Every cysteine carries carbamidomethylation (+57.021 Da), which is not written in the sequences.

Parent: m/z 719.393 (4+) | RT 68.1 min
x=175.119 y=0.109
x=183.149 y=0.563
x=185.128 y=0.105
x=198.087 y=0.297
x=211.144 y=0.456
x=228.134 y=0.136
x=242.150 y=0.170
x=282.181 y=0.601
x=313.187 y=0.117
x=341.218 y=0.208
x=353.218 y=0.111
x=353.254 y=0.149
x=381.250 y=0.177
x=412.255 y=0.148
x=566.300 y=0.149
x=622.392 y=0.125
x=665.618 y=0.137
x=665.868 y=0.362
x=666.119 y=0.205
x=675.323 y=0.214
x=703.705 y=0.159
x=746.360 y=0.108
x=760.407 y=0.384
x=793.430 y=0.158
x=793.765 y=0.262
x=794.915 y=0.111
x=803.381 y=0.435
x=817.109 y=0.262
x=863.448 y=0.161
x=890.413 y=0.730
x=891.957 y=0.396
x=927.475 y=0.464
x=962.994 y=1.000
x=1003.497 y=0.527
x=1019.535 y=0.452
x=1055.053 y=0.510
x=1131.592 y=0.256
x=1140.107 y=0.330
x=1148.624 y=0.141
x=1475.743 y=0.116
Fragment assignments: 175.12 is y1, 675.32 is y6, 746.36 is y7, 803.38 is y8, 890.41 is y9, 1003.50 is y10, 1131.59 is y11, 566.30 is y11++, 1475.74 is y14, 794.92 is y15++, 863.45 is y16++, 891.96 is y17++, 927.48 is y18++, 962.99 is y19++, 1019.54 is y20++, 1055.05 is y21++, 703.71 is y21+++, 1140.11 is y23++, 760.41 is y23+++, 793.43 is y24+++, 817.11 is y25+++, 665.62 is y27++++, 198.09 is b3-H2O, 183.15 is int. PL-CO, 185.13 is int. LA, 211.14 is int. PL, 228.13 is int. AVG, 242.15 is int. GLA, 282.18 is int. APL, 313.19 is int. IAAG, 341.22 is int. LAVG, 353.22 is int. APLA, 381.25 is int. PLAV, 665.87 is y27++++ M+1, 666.12 is y27++++ M+2, 793.77 is y24+++ M+1
Candidates:
1. GSAPLAVGLAIAAGHLCAIKLSGASMNPAR	confident, 99%
Modified residues: only the fixed ones
Theoretical neutral mass: 2873.5368 Da
Backbone bonds with an ion: 19 of 29
Organism: Drosophila melanogaster
Order taken from the database: G1-A3, P4-L5, G8-L9, C17-I19, S25-A29

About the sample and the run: This sample is of Drosophila melanogaster origin. Sample details: material: ovary; extract: streptavidin-enriched biotinylated peptides. The digestion used trypsin. MS2 spectra: HCD, acquired on Orbitrap Eclipse.